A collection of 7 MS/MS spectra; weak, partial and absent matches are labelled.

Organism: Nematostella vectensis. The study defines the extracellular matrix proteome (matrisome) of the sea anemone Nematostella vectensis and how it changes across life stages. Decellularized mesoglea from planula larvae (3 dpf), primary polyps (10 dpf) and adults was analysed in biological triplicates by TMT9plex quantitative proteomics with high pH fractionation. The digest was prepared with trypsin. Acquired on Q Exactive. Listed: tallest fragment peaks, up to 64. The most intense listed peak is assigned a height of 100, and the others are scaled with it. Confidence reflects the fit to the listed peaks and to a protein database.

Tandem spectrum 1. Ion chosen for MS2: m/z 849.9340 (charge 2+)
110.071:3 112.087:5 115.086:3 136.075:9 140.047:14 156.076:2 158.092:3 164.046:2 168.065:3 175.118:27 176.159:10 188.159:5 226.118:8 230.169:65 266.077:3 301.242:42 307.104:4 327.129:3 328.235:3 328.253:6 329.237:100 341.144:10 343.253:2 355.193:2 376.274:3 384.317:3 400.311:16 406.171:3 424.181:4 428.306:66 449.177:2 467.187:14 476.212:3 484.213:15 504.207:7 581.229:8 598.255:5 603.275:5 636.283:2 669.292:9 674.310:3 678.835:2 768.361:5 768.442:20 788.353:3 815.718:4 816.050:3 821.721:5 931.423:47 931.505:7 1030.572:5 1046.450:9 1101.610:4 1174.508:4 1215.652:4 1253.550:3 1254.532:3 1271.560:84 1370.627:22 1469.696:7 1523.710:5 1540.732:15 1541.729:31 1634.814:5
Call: (+229.16)-VVPQDYVANPN(-17.03)DR
Probability correct: 70%
Alternative assignments: other, probability 30%
Labelled peaks:
110.071 3 none
112.087 5 immonium R-NH3
115.086 3 none
136.075 9 immonium Y
140.047 14 none
156.076 2 none
158.092 3 y(1)-NH3
164.046 2 none
168.065 3 none
175.118 27 y(1)
176.159 10 none
188.159 5 none
226.118 8 int(PQ)
230.169 65 intact tag
266.077 3 none
301.242 42 a(1)
307.104 4 none
327.129 3 none
328.235 3 none
328.253 6 none
329.237 100 b(1)
341.144 10 int(PQD)
343.253 2 none
355.193 2 none
376.274 3 none
384.317 3 none
400.311 16 a(2)
406.171 3 none
424.181 4 none
428.306 66 b(2)
449.177 2 none
467.187 14 y(4)-NH3
476.212 3 none
484.213 15 y(4)
504.207 7 int(PQDY)
581.229 8 y(5)-NH3
598.255 5 y(5)
603.275 5 int(PQDYV)
636.283 2 y(11)++
669.292 9 y(6)
674.310 3 int(PQDYVA)
678.835 2 none
768.361 5 y(7)
768.442 20 b(5)
788.353 3 none
815.718 4 none
816.050 3 none
821.721 5 none
931.423 47 y(8)
931.505 7 b(6)
1030.572 5 b(7)
1046.450 9 y(9)
1101.610 4 b(8)
1174.508 4 y(10)
1215.652 4 b(9)
1253.550 3 y(11)-H2O
1254.532 3 y(11)-NH3
1271.560 84 y(11)
1370.627 22 y(12)
1469.696 7 none
1523.710 5 none
1540.732 15 none
1541.729 31 none
1634.814 5 none

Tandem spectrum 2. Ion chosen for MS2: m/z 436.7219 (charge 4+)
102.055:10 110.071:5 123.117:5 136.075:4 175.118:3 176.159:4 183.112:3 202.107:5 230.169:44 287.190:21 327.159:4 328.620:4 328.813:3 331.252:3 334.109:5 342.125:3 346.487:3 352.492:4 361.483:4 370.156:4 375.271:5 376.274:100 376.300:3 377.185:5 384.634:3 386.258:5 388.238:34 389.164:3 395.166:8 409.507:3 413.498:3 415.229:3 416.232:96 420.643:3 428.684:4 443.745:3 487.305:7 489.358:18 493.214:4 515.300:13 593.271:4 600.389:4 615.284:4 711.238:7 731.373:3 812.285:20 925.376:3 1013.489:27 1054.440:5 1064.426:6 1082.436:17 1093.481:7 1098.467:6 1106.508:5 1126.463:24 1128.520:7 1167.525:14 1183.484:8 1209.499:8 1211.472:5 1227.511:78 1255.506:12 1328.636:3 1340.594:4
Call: (+229.16)-GEVTDGWNEIK(+229.16), carrying a calcium ion in place of two protons (+37.947 Da) at an undetermined site
Probability correct: 90%
Labelled peaks:
102.055 10 immonium E
110.071 5 none
123.117 5 none
136.075 4 none
175.118 3 none
176.159 4 none
183.112 3 none
202.107 5 none
230.169 44 intact tag
287.190 21 b(1)
327.159 4 none
328.620 4 none
328.813 3 none
331.252 3 none
334.109 5 none
342.125 3 none
346.487 3 none
352.492 4 none
361.483 4 none
370.156 4 none
375.271 5 none
376.274 100 y(1)
376.300 3 none
377.185 5 y(4)-NH3++
384.634 3 none
386.258 5 none
388.238 34 a(2)
389.164 3 none
395.166 8 none
409.507 3 none
413.498 3 none
415.229 3 none
416.232 96 b(2)
420.643 3 none
428.684 4 none
443.745 3 none
487.305 7 a(3)
489.358 18 y(2)
493.214 4 none
515.300 13 b(3)
593.271 4 none
600.389 4 none
615.284 4 y(8)++
711.238 7 none
731.373 3 b(5)
812.285 20 none
925.376 3 none
1013.489 27 y(6)
1054.440 5 none
1064.426 6 none
1082.436 17 none
1093.481 7 none
1098.467 6 none
1106.508 5 none
1126.463 24 none
1128.520 7 y(7)
1167.525 14 none
1183.484 8 none
1209.499 8 none
1211.472 5 none
1227.511 78 a(9)
1255.506 12 b(9)
1328.636 3 y(9)
1340.594 4 none

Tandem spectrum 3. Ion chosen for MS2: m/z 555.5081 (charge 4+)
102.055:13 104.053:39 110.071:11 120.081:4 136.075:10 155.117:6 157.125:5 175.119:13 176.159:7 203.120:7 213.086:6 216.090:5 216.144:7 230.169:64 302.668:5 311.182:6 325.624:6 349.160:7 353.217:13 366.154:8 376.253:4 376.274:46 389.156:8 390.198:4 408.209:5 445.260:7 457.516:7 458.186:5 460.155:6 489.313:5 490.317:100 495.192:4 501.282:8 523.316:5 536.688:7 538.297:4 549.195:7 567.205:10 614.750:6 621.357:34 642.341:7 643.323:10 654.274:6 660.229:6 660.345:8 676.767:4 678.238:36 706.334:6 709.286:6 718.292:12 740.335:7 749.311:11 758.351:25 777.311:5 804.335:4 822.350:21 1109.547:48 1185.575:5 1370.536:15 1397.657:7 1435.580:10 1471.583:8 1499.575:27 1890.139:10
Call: (+229.16)-TNM(+15.99)DDPDALGGEVMNK(+229.16) plus a potassium ion in place of a proton (+37.956 Da), site not determined
Probability correct: 40%
Alternative assignments: other, probability 60%
Labelled peaks:
102.055 13 immonium E
104.053 39 immonium M
110.071 11 none
120.081 4 none
136.075 10 none
155.117 6 none
157.125 5 none
175.119 13 none
176.159 7 none
203.120 7 none
213.086 6 none
216.090 5 none
216.144 7 none
230.169 64 intact tag
302.668 5 y(3)-NH3++
311.182 6 y(3)++
325.624 6 none
349.160 7 none
353.217 13 none
366.154 8 none
376.253 4 none
376.274 46 y(1)
389.156 8 none
390.198 4 none
408.209 5 none
445.260 7 b(2)
457.516 7 none
458.186 5 none
460.155 6 none
489.313 5 none
490.317 100 y(2)
495.192 4 none
501.282 8 none
523.316 5 none
536.688 7 none
538.297 4 none
549.195 7 none
567.205 10 none
614.750 6 none
621.357 34 y(3)
642.341 7 none
643.323 10 b(4)-CH4SO
654.274 6 none
660.229 6 none
660.345 8 none
676.767 4 none
678.238 36 none
706.334 6 none
709.286 6 none
718.292 12 none
740.335 7 p+++
749.311 11 none
758.351 25 b(5)-CH4SO
777.311 5 none
804.335 4 b(5)-H2O
822.350 21 b(5)
1109.547 48 none
1185.575 5 none
1370.536 15 b(11)
1397.657 7 y(11)
1435.580 10 b(12)-CH4SO
1471.583 8 a(12)
1499.575 27 b(12)
1890.139 10 none

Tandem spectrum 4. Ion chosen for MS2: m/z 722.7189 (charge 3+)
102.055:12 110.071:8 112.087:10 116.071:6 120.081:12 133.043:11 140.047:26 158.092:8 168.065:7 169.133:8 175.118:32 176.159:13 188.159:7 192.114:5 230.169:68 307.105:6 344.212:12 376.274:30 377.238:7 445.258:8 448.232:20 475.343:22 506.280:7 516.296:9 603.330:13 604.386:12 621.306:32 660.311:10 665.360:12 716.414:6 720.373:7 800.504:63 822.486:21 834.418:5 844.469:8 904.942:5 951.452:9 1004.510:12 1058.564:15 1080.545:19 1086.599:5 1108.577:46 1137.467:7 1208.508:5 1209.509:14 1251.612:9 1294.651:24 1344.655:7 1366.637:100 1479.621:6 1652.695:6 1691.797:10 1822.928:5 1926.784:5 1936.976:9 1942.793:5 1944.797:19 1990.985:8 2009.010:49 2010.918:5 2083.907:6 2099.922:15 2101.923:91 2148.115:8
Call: (+229.16)-NTASIQVDGNDPVEVK(+229.16), carrying a sodium ion in place of a proton (+21.982 Da) at an undetermined site
Probability correct: 90%
Labelled peaks:
102.055 12 immonium E
110.071 8 none
112.087 10 none
116.071 6 none
120.081 12 none
133.043 11 none
140.047 26 none
158.092 8 none
168.065 7 none
169.133 8 none
175.118 32 none
176.159 13 none
188.159 7 none
192.114 5 none
230.169 68 intact tag
307.105 6 none
344.212 12 b(1)
376.274 30 y(1)
377.238 7 none
445.258 8 b(2)
448.232 20 none
475.343 22 y(2)
506.280 7 none
516.296 9 b(3)
603.330 13 b(4)
604.386 12 y(3)
621.306 32 none
660.311 10 none
665.360 12 none
716.414 6 b(5)
720.373 7 none
800.504 63 y(5)
822.486 21 none
834.418 5 none
844.469 8 b(6)
904.942 5 none
951.452 9 none
1004.510 12 none
1058.564 15 none
1080.545 19 b(8)
1086.599 5 y(8)
1108.577 46 none
1137.467 7 none
1208.508 5 none
1209.509 14 none
1251.612 9 b(10)
1294.651 24 none
1344.655 7 none
1366.637 100 b(11)
1479.621 6 none
1652.695 6 none
1691.797 10 b(14)
1822.928 5 y(15)
1926.784 5 none
1936.976 9 none
1942.793 5 none
1944.797 19 none
1990.985 8 none
2009.010 49 none
2010.918 5 none
2083.907 6 none
2099.922 15 none
2101.923 91 none
2148.115 8 none

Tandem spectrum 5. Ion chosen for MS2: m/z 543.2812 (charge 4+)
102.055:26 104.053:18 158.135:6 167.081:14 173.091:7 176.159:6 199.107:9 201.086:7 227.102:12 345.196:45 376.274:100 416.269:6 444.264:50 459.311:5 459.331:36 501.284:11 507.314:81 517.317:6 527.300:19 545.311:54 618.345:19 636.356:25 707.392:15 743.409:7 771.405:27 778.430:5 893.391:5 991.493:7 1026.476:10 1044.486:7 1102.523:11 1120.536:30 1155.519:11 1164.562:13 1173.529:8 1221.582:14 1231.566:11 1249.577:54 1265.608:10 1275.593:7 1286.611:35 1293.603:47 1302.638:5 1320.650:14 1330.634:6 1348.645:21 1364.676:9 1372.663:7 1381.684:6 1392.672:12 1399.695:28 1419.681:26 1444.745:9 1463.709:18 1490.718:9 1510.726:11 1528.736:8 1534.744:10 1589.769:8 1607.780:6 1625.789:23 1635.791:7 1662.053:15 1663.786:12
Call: (+229.16)-DVTPEILEEVAAEMK(+229.16) with a calcium ion in place of two protons (+37.947 Da); the site is not settled
Probability correct: 90%
Labelled peaks:
102.055 26 immonium E
104.053 18 immonium M
158.135 6 none
167.081 14 none
173.091 7 int(AE-CO)
176.159 6 none
199.107 9 int(TP)
201.086 7 int(AE)
227.102 12 int(PE)
345.196 45 b(1)
376.274 100 y(1)
416.269 6 a(2)
444.264 50 b(2)
459.311 5 none
459.331 36 none
501.284 11 none
507.314 81 y(2)
517.317 6 a(3)
527.300 19 b(3)-H2O
545.311 54 b(3)
618.345 19 y(3)-H2O
636.356 25 y(3)
707.392 15 y(4)
743.409 7 a(5)
771.405 27 b(5)
778.430 5 y(5)
893.391 5 none
991.493 7 none
1026.476 10 none
1044.486 7 none
1102.523 11 none
1120.536 30 none
1155.519 11 y(8)-H2O
1164.562 13 b(8)
1173.529 8 y(8)
1221.582 14 none
1231.566 11 none
1249.577 54 none
1265.608 10 a(9)
1275.593 7 b(9)-H2O
1286.611 35 y(9)
1293.603 47 b(9)
1302.638 5 none
1320.650 14 none
1330.634 6 none
1348.645 21 none
1364.676 9 a(10)
1372.663 7 none
1381.684 6 y(10)-H2O
1392.672 12 b(10)
1399.695 28 y(10)
1419.681 26 none
1444.745 9 none
1463.709 18 b(11)
1490.718 9 none
1510.726 11 y(11)-H2O
1528.736 8 y(11)
1534.744 10 b(12)
1589.769 8 none
1607.780 6 y(12)-H2O
1625.789 23 y(12)
1635.791 7 a(13)
1662.053 15 none
1663.786 12 b(13)

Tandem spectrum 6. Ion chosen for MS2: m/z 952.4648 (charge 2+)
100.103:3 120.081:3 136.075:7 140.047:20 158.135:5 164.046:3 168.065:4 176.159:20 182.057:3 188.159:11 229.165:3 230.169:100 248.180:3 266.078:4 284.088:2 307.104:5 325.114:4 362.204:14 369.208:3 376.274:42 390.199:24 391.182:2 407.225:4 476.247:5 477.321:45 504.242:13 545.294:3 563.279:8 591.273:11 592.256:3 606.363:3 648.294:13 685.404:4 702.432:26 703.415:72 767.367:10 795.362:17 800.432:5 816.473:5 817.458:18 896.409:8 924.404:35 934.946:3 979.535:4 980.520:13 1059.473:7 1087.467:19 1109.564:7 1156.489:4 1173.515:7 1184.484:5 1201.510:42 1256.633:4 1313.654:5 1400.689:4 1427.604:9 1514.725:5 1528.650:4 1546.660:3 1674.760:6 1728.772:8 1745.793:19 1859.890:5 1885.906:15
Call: (+229.16)-C(+57.02)NSGFEYNPQ(+0.98)TK(+229.16)
Probability correct: 99%
Labelled peaks:
100.103 3 none
120.081 3 immonium F
136.075 7 immonium Y
140.047 20 none
158.135 5 none
164.046 3 none
168.065 4 none
176.159 20 none
182.057 3 none
188.159 11 none
229.165 3 none
230.169 100 intact tag
248.180 3 none
266.078 4 none
284.088 2 none
307.104 5 none
325.114 4 none
362.204 14 a(1)
369.208 3 none
376.274 42 y(1)
390.199 24 b(1)
391.182 2 none
407.225 4 none
476.247 5 a(2)
477.321 45 y(2)
504.242 13 b(2)
545.294 3 none
563.279 8 a(3)
591.273 11 b(3)
592.256 3 none
606.363 3 y(3)
648.294 13 b(4)
685.404 4 y(4)-H2O
702.432 26 none
703.415 72 y(4)
767.367 10 a(5)
795.362 17 b(5)
800.432 5 y(5)-NH3
816.473 5 none
817.458 18 y(5)
896.409 8 a(6)
924.404 35 b(6)
934.946 3 none
979.535 4 none
980.520 13 y(6)
1059.473 7 a(7)
1087.467 19 b(7)
1109.564 7 y(7)
1156.489 4 none
1173.515 7 a(8)
1184.484 5 b(8)-NH3
1201.510 42 b(8)
1256.633 4 y(8)
1313.654 5 y(9)
1400.689 4 y(10)
1427.604 9 b(10)
1514.725 5 y(11)
1528.650 4 b(11)
1546.660 3 none
1674.760 6 none
1728.772 8 none
1745.793 19 none
1859.890 5 none
1885.906 15 none

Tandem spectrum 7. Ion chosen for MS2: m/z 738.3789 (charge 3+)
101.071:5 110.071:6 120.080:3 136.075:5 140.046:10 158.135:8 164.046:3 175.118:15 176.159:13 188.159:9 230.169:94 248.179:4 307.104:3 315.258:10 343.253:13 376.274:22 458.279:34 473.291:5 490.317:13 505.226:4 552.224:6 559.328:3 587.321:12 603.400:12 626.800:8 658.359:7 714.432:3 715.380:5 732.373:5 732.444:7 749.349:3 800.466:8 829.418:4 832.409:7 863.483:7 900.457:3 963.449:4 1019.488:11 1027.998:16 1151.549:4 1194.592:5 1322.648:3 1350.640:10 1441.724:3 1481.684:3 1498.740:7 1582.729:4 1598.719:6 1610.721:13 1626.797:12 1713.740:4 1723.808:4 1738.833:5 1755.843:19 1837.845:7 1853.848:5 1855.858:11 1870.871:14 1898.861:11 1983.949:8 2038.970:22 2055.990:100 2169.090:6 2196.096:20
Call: no reliable match